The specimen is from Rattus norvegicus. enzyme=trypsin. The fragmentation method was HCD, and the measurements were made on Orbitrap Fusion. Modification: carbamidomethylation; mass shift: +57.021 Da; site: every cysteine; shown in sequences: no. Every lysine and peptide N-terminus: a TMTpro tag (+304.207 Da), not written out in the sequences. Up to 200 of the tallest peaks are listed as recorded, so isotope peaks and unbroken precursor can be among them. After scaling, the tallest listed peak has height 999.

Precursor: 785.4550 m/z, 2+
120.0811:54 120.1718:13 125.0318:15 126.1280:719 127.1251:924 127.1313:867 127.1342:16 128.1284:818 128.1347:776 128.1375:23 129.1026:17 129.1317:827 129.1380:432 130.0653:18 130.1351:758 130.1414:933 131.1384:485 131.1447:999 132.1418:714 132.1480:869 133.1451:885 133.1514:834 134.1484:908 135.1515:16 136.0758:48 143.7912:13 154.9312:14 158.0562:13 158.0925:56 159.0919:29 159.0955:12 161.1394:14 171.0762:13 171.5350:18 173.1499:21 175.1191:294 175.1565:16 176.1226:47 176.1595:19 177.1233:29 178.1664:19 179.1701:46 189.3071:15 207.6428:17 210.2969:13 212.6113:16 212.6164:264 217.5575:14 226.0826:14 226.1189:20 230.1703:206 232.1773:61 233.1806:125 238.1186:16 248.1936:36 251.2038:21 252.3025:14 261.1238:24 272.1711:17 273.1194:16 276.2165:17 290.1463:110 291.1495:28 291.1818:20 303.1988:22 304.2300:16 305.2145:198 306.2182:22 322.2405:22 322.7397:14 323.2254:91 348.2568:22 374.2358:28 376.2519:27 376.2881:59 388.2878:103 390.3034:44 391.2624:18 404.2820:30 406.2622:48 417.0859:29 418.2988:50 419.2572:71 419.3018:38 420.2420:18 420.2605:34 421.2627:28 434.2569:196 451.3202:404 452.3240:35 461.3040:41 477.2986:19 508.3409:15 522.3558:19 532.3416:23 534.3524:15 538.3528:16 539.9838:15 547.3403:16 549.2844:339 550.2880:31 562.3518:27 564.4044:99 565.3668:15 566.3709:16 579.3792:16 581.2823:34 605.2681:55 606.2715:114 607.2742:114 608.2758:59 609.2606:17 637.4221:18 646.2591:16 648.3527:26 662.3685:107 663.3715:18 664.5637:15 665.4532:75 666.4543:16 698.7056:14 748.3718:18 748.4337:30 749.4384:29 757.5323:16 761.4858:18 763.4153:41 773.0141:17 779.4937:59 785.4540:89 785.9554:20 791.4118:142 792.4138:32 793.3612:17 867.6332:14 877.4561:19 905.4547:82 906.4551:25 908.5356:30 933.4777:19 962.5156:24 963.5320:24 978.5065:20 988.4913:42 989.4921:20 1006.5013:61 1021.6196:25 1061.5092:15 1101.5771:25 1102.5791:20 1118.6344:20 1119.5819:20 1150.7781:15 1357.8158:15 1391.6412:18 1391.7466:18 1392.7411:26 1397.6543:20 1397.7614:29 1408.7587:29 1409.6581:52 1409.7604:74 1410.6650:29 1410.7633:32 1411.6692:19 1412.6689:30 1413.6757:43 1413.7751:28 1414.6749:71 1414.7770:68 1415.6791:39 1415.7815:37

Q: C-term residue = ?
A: Lysine, K.

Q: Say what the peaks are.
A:
y1 +K	451.3202
y2 +L	564.4044
y3 +T	665.4532
y4 +N	779.4937
y5 +E	908.5356
y6 +L	1021.6196
b1 +E	434.2569
b2 +D	549.2844
b3 +L	662.3685
b4 +E	791.4118
b5 +N	905.4547
b6 +T	1006.5013
b7 +L	1119.5819
y4-18	761.4858
y7-18	1118.6344
b6-18	988.4913
b7-18	1101.5771
a1	406.2622
a4	763.4153
a5	877.4561
a6	978.5065
p^2+	785.4540
intact tag	305.2145
reporter ion	126.1280
reporter ion	127.1251
reporter ion	127.1313
reporter ion	127.1342
reporter ion	128.1284
reporter ion	128.1347
reporter ion	128.1375
reporter ion	129.1317
reporter ion	129.1380
reporter ion	130.1351
reporter ion	130.1414
reporter ion	131.1384
reporter ion	131.1447
reporter ion	132.1418
reporter ion	132.1480
reporter ion	133.1451
reporter ion	133.1514
reporter ion	134.1484
reporter ion	135.1515
intact tag iso1	306.2182
y1 iso1	452.3240
b2 iso1	550.2880
b3 iso1	663.3715
y3 iso1	666.4543
p^2+ iso1	785.9554
b4 iso1	792.4138
b5 iso1	906.4551
b6-18 iso1	989.4921
b7-18 iso1	1102.5791

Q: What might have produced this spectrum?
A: EDLENTLK
Conf.: very high, 99%

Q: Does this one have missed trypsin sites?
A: No.

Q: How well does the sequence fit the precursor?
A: The m/z calculates to 785.4526, so the error is +3.0 ppm.

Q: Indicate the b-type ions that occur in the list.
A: b1, b2, b3, b4, b5, b6 and b7.

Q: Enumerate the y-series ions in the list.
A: y1, y2, y3, y4, y5 and y6.